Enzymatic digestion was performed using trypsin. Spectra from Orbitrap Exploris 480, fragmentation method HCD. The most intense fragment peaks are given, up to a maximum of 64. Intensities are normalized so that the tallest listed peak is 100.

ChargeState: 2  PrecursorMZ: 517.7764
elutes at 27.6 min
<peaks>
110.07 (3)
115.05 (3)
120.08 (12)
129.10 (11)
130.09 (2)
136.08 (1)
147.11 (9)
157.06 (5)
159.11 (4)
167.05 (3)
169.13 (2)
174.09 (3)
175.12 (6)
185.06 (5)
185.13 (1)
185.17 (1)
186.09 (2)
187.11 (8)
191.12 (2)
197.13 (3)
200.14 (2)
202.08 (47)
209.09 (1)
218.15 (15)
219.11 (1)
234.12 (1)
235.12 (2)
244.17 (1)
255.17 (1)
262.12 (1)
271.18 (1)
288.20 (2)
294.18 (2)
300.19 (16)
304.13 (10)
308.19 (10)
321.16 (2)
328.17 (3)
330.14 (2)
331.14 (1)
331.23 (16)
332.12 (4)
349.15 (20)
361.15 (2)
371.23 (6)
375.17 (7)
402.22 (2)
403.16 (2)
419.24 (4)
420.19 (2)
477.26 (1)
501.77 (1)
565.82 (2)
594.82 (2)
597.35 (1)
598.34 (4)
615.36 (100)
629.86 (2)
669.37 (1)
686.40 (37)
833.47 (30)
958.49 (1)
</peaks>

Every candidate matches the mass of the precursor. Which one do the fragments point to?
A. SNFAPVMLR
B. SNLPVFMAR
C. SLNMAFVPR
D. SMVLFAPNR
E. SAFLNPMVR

Chosen: A (SNFAPVMLR). Matched b and y ions: 10 for A, 3 for B, 1 for C, 1 for D and 1 for E.

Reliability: 99%
Marked peaks:
ion	m/z
F immonium	120.08
int(PV-28)	169.13
a2	174.09
y1	175.12
b2-17	185.06
int(FA-28)	191.12
int(PV)	197.13
b2	202.08
int(FA)	219.11
int(NF-28)	234.12
int(NF)	262.12
y2-17	271.18
y2	288.20
y5(2+)	308.19
a3	321.16
int(PVM)	328.17
b3-18	331.14
b3-17	332.12
b3	349.15
y3-17	402.22
b4-17	403.16
y3	419.24
b4	420.19
y5-17	598.34
y5	615.36
y6-17	669.37
y6	686.40
y7	833.47